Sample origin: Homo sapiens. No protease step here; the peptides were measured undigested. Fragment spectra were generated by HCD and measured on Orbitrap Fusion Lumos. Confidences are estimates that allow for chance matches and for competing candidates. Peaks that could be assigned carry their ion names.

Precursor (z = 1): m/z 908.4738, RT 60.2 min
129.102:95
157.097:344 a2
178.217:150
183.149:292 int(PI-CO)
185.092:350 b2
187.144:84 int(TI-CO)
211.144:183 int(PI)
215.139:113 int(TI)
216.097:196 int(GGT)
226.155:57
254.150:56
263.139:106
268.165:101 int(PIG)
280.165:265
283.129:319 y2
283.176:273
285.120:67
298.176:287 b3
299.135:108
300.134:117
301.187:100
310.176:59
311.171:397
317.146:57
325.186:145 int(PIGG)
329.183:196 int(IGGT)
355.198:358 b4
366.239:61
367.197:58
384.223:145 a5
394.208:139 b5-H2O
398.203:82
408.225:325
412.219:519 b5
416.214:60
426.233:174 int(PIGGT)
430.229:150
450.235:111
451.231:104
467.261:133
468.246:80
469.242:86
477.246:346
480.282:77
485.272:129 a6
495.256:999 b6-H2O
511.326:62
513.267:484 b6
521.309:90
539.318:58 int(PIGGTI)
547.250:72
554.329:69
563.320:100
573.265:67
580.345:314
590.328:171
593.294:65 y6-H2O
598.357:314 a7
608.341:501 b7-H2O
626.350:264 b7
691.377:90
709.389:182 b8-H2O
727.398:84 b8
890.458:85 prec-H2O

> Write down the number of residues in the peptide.
Length: 9 residues.

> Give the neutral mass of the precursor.
That works out to 907.467 Da: (m/z − 1.00728) × 1.

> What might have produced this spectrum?
SPIGGTITY (99%)